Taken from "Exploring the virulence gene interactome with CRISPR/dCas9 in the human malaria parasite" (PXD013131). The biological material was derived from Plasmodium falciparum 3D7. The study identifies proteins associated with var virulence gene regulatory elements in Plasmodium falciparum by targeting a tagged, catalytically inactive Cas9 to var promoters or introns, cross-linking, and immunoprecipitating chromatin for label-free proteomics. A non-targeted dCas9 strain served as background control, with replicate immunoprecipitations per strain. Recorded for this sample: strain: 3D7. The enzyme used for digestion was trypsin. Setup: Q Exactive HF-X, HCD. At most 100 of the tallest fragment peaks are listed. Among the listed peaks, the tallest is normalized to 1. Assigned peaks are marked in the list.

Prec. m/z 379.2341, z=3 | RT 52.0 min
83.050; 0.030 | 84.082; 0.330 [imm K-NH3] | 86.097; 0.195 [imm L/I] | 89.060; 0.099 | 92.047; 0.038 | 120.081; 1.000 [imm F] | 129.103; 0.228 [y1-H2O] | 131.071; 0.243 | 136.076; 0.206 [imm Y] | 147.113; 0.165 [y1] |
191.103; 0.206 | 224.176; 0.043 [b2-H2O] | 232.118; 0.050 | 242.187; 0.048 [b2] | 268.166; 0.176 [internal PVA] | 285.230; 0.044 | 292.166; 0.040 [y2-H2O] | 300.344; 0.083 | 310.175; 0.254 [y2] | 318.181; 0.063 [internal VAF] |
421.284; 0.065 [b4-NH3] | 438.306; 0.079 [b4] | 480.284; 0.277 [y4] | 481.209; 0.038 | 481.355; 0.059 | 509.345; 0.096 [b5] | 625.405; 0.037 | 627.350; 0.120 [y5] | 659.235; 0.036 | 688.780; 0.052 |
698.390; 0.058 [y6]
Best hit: KLPVAFGLYK
How sure: firm
Precursor mass error: +0.3 ppm
Matched intensity: 77%
Backbone bonds with an ion: 6 of 9
From protein: Elongation factor 1-beta (PF3D7_0913200, Q8I320)
Measured neutral mass: 1134.680 Da